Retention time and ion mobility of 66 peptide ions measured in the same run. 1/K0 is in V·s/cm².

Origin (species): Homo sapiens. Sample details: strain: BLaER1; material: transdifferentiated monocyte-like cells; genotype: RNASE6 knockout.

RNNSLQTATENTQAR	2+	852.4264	8.1	1.060
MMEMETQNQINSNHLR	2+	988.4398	33.6	1.189
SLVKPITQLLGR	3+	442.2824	63.7	0.805
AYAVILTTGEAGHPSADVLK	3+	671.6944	59.3	0.958
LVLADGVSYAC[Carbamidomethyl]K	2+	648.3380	47.5	0.941
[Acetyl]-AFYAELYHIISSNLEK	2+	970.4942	91.6	1.215
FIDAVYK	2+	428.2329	31.2	0.775
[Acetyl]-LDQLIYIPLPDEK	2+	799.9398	88.7	1.032
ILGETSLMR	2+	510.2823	42.0	0.854
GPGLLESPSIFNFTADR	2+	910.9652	85.1	1.096
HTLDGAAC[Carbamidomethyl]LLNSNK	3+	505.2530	35.1	0.854
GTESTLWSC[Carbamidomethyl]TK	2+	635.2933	30.7	0.903
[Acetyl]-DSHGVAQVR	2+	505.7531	7.4	0.835
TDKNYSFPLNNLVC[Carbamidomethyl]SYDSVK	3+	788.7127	75.3	0.910
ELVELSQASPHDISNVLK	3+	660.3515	67.8	0.878
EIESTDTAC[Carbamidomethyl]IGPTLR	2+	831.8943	45.4	1.040
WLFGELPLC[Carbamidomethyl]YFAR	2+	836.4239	92.5	1.084
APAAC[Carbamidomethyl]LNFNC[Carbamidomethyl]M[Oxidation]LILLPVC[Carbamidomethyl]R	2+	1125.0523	86.4	1.262
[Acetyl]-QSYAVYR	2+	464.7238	9.6	0.833
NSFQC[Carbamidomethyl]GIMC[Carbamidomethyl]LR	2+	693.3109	56.8	0.958
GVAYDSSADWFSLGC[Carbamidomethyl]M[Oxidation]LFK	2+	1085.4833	90.5	1.209
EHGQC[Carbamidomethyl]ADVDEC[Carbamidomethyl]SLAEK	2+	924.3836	16.3	1.101
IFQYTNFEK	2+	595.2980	47.5	0.902
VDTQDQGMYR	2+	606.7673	12.7	0.887
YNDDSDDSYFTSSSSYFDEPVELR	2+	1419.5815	79.7	1.351
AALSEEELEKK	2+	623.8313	15.6	0.943
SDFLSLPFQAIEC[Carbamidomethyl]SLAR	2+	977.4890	93.5	1.128
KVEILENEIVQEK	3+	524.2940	43.2	0.816
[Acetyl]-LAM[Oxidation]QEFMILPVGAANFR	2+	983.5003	88.7	1.150
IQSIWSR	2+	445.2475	33.9	0.786
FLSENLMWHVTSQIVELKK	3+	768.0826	82.5	0.972
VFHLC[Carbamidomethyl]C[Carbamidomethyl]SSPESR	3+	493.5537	23.0	0.760
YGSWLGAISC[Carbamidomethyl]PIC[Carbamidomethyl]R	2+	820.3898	74.5	1.041
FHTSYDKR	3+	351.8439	4.5	0.681
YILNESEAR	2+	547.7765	23.1	0.867
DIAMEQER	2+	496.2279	14.7	0.837
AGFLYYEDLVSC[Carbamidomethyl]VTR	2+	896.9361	85.0	1.116
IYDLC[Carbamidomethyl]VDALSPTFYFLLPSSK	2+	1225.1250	94.4	1.291
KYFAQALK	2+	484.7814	15.4	0.834
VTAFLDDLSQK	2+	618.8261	57.4	0.907
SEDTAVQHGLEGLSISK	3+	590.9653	48.8	0.783
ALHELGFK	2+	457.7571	21.5	0.824
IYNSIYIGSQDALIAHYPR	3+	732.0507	69.3	1.000
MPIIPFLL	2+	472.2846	95.4	0.800
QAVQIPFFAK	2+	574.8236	72.0	0.883
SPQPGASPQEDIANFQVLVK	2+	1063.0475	76.0	1.189
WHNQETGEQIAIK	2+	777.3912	23.4	1.027
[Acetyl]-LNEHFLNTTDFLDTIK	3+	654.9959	85.0	0.887
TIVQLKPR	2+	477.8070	15.4	0.861
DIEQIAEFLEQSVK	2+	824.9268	94.4	1.110
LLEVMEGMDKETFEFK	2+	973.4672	76.4	1.205
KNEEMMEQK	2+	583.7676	4.7	0.867
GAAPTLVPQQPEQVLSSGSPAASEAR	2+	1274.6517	65.1	1.306
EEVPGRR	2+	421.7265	2.8	0.753
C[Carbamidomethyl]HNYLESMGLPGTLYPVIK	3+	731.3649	81.2	0.900
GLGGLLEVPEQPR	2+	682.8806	66.5	0.954
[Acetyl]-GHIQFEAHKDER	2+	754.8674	8.3	0.974
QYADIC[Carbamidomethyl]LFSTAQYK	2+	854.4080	69.9	1.072
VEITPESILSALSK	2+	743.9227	89.7	1.001
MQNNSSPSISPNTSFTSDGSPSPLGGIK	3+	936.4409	67.2	0.989
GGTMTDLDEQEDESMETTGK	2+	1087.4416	39.4	1.167
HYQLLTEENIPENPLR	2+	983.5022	64.8	1.159
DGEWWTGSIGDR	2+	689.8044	67.6	0.928
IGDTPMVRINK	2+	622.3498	33.7	0.957
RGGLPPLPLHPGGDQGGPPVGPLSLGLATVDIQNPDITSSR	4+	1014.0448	85.7	0.971
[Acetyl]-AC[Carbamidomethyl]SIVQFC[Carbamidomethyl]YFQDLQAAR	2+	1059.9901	90.0	1.259